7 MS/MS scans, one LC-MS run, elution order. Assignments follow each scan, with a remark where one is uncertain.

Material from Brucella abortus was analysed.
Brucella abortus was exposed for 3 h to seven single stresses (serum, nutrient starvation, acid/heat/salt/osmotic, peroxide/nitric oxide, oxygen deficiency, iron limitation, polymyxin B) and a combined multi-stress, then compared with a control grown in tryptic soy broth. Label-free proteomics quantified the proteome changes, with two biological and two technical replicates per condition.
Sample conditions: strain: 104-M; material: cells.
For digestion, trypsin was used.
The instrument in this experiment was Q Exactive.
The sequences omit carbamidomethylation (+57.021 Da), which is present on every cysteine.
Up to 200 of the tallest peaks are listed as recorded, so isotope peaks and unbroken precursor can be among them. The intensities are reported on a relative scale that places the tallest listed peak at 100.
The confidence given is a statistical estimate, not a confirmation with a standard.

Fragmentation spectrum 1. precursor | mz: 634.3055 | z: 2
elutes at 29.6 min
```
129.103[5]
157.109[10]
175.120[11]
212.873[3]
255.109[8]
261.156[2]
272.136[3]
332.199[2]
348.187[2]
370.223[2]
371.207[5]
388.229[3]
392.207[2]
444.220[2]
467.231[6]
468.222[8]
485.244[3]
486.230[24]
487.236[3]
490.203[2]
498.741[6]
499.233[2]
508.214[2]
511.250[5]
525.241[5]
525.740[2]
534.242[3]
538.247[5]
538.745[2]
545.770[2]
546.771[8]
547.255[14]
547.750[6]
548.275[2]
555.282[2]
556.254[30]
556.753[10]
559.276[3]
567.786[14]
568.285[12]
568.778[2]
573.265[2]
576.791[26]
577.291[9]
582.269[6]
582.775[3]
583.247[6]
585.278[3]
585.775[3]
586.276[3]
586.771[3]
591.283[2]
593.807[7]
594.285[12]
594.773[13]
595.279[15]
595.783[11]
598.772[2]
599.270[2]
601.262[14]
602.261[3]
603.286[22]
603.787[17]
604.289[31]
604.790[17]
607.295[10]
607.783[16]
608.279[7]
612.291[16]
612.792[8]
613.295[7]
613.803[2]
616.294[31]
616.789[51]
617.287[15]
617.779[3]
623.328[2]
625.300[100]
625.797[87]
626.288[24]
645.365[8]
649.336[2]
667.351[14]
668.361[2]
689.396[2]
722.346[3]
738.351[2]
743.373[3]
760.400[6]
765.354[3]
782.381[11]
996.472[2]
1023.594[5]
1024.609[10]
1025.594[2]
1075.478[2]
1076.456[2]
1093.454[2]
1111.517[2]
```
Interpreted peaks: 175.120: y1 +R, 645.365: y6, 782.381: y7 +D(na), 996.472: y9 +VD, 498.741: y9^2, 576.791: y10^2 +R, 272.136: b2 +DR, 371.207: b3 +V, 486.230: b4 +D, 547.255: b10^2, 157.109: y1-H2O, 444.220: y4-NH3, 765.354: y7-NH3, 567.786: y10-H2O^2, 255.109: b2-NH3, 468.222: b4-H2O, 1075.478: b10-H2O, 1076.456: b10-NH3, 538.247: b10-H2O^2, 625.300: p-H2O^2, 508.214: int. RVDD(na), 487.236: b4+i, 538.745: b10-H2O^2+i, 568.285: y10-H2O^2+i, 577.291: y10^2+i, 625.797: p-H2O^2+i
Proposed sequence: DRVDDALNATR + a sodium ion in place of a proton (+21.982 Da) (site open)
Chance of being right: 0.90
Protein's organism: Brucella abortus

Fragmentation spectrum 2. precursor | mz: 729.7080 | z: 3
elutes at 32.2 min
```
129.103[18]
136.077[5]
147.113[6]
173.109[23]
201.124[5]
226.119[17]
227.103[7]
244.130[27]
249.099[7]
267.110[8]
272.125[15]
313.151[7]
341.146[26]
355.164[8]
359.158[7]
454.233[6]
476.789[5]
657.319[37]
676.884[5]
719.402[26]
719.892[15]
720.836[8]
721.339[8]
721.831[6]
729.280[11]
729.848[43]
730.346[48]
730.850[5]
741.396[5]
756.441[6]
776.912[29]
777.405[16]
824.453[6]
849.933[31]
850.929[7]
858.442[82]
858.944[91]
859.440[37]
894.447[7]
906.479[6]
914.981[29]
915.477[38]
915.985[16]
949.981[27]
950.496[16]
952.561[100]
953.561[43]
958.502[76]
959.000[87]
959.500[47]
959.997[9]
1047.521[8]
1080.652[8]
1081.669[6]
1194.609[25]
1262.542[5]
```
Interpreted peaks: 147.113: y1 +K, 756.441: y6, 952.561: y8 +PV, 476.789: y8^2, 1080.652: y9 +K, 719.402: y12^2 +ENN, 776.912: y13^2 +D, 858.442: y14^2 +Y, 914.981: y15^2 +I, 958.502: y16^2 +S, 272.125: b3 +N(deam)GV, 359.158: b4 +S, 129.103: y1-H2O, 849.933: y14-NH3^2, 906.479: y15-NH3^2, 949.981: y16-NH3^2, 341.146: b4-H2O, 454.233: b5-H2O, 244.130: a3, 201.124: int. SI, 136.077: imm(Y), 858.944: y14^2+i, 859.440: y14^2+2i, 915.477: y15^2+i, 915.985: y15^2+2i, 953.561: y8+i, 959.000: y16^2+i, 959.500: y16^2+2i, 959.997: y16^2+3i
Proposed sequence: N(deam)GVSIYDENNKPVERPVQK
Chance of being right: 0.90
Precursor mass error: +2.5 ppm; Protein's organism: Brucella abortus

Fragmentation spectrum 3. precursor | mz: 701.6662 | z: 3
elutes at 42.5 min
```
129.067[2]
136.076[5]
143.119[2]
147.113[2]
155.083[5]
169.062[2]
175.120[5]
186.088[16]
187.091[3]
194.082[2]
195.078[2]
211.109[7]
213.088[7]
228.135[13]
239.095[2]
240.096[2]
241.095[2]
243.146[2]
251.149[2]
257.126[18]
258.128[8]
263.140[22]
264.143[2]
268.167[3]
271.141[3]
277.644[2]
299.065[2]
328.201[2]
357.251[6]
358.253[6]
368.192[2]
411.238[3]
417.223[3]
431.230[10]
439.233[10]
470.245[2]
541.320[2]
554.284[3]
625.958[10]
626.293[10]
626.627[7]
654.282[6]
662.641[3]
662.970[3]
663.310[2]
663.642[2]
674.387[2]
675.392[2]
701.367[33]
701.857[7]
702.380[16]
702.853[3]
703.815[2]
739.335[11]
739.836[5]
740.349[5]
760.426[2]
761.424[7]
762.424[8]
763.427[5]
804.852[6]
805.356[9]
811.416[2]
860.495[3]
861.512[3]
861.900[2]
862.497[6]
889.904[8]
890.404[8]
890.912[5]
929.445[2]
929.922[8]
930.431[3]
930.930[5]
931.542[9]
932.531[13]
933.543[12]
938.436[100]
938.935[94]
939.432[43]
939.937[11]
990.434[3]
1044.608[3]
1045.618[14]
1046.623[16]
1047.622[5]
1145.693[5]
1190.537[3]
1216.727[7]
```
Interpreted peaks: 175.120: y1 +R, 417.223: y4 +GAN, 554.284: y5 +H, 277.644: y5^2, 811.416: y8 +ASV, 654.282: y13^2, 703.815: y14^2 +V, 739.335: y15^2 +A, 804.852: y16^2 +M, 889.904: y18^2 +GL, 938.436: y19^2 +P, 625.958: y19^3, 228.135: b2 +VQ, 929.922: y19-NH3^2, 211.109: b2-NH3, 268.167: int. PGL, 470.245: int. PGLMA, 626.293: y19^3+i, 626.627: y19^3+2i, 739.836: y15^2+i, 805.356: y16^2+i, 890.404: y18^2+i, 890.912: y18^2+2i, 930.431: y19-NH3^2+i, 930.930: y19-NH3^2+2i, 938.935: y19^2+i, 939.432: y19^2+2i, 939.937: y19^2+3i
Proposed sequence: VQPGLMAVGEAGCASVHGANR + a sodium ion in place of a proton (+21.982 Da) (site open)
Chance of being right: 0.90
Protein's organism: Brucella abortus

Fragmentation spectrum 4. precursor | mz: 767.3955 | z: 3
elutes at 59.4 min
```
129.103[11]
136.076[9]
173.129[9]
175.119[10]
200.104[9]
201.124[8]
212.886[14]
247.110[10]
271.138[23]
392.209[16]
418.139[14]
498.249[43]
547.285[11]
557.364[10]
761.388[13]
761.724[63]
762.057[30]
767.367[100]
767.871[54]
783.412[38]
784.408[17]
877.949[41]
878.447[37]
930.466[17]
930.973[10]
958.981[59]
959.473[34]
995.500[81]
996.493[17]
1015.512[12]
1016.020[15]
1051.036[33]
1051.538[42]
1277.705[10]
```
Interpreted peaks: 175.119: y1 +R, 547.285: y5, 783.412: y7 +HV, 392.209: y7^2, 995.500: y9 +PD, 498.249: y9^2, 930.466: y17^2, 958.981: y18^2 +G, 1015.512: y19^2 +L, 1051.036: y20^2 +A, 200.104: b2 +QA, 271.138: b3 +A, 761.388: p-H2O^3, 761.724: p-NH3^3, 136.076: imm(Y), 762.057: p-NH3^3+i, 784.408: y7+i, 930.973: y17^2+i, 1016.020: y19^2+i, 1051.538: y20^2+i
Proposed sequence: QAALGPELYVGALPDHVEGVSR, carrying a sodium ion in place of a proton (+21.982 Da) at an undetermined site
Chance of being right: 0.40

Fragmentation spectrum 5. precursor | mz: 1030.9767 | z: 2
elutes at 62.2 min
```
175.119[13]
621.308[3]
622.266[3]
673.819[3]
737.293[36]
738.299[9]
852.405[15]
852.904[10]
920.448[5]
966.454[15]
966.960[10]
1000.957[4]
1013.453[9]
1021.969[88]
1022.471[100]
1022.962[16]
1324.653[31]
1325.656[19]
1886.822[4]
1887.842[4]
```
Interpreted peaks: -
Proposed sequence: no reliable match

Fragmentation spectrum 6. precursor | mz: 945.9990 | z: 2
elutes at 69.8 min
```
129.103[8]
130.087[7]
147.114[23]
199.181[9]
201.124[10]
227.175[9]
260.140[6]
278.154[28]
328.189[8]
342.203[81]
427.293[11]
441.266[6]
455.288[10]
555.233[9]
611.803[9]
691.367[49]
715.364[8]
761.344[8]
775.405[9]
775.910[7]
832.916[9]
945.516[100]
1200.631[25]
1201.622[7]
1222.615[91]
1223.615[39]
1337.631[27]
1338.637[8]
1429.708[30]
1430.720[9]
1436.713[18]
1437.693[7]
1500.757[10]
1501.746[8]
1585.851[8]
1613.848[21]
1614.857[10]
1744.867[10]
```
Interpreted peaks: 147.114: y1 +K, 278.154: y2 +M, 1200.631: y11, 1337.631: y12 +D(na), 1436.713: y13 +V, 775.405: y14^2 +I, 832.916: y15^2 +D, 227.175: b2 +LL, 342.203: b3 +D, 455.288: b4 +I, 691.367: b6 +VD(na), 1429.708: b13, 1500.757: b14 +A, 1613.848: b15 +L, 1744.867: b16 +M, 129.103: y1-H2O, 130.087: y1-NH3, 199.181: a2, 427.293: a4, 1585.851: a15, 201.124: int. TV, 328.189: int. DIV, 775.910: y14^2+i, 1338.637: y12+i, 1430.720: b13+i, 1614.857: b15+i
Proposed sequence: LLDIVDPTPQTVDALMK with a sodium ion in place of a proton (+21.982 Da) (unlocalised)
Chance of being right: 0.90
Protein's organism: Brucella abortus

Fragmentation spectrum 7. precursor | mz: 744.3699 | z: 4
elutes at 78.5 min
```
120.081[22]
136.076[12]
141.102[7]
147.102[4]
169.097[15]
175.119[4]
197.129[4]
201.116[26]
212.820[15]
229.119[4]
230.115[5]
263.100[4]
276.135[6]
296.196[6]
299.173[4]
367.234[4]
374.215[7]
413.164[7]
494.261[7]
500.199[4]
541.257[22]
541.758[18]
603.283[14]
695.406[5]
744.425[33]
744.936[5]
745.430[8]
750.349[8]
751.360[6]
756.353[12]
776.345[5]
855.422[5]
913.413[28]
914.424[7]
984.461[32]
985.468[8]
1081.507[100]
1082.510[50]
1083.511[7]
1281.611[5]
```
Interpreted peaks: 175.119: y1 +R, 374.215: y3 +AQ, 603.283: y5 +ND, 750.349: y6 +F, 913.413: y7 +Y, 984.461: y8 +A, 1081.507: y9 +P, 541.257: y9^2, 1281.611: y11 +TV, 413.164: b4-H2O, 500.199: b5-H2O, 776.345: b7-H2O, 141.102: int. PA-CO, 169.097: int. PA, 197.129: int. VP, 230.115: int. TQ, 299.173: int. QAV, 120.081: imm(F), 136.076: imm(Y), 541.758: y9^2+i, 914.424: y7+i, 985.468: y8+i, 1082.510: y9+i, 1083.511: y9+2i
Proposed sequence: ETAESYLGETVTQAVITVPAYFNDAQR via the M+1 peak
Chance of being right: 0.90
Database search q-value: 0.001; Protein's organism: Brucella abortus